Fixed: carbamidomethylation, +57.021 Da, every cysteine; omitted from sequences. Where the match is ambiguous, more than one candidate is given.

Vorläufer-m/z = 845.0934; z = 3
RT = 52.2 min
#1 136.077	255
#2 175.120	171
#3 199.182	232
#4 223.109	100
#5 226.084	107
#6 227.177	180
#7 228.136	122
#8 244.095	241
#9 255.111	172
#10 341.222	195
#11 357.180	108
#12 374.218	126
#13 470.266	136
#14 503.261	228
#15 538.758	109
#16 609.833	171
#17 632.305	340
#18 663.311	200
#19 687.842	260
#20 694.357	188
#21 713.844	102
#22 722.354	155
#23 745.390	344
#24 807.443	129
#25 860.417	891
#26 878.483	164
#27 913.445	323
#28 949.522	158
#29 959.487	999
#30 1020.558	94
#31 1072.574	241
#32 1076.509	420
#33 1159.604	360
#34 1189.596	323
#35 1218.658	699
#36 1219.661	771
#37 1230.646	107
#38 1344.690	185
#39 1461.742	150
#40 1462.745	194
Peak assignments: 136.08 is Imm-Y; 175.12 is y1; 226.08 is EN-H2O internal; 228.14 is IN internal; 244.10 is EN internal; 374.22 is y3; 503.26 is y4; 538.76 is b9 2+; 632.31 is y5; 687.84 is b12 2+; 722.35 is b13-H2O 2+; 745.39 is y6; 860.42 is y7; 913.45 is b8; 959.49 is y8; 1072.57 is y9; 1076.51 is b9; 1159.60 is y10; 1189.60 is b10; 1230.65 is y11; 1344.69 is y12
Candidates, best first: {"KLQNAENDYINASLVDIEEAQR": "high"}
PTMs: none
Monoisotopic mass: 2532.2456 Da
Mass error: +5.0 ppm
Bond coverage: 13 of 21
Protein match: Tyrosine-protein phosphatase non-receptor type 2 (PTPN2, P17706)
Position in protein: 60-81
Species: Homo sapiens
Observed mass: 2532.258 Da
Order taken from the database: K1-D8, A20-Q21

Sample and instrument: The analysed material came from Homo sapiens. Precursors were fragmented using HCD.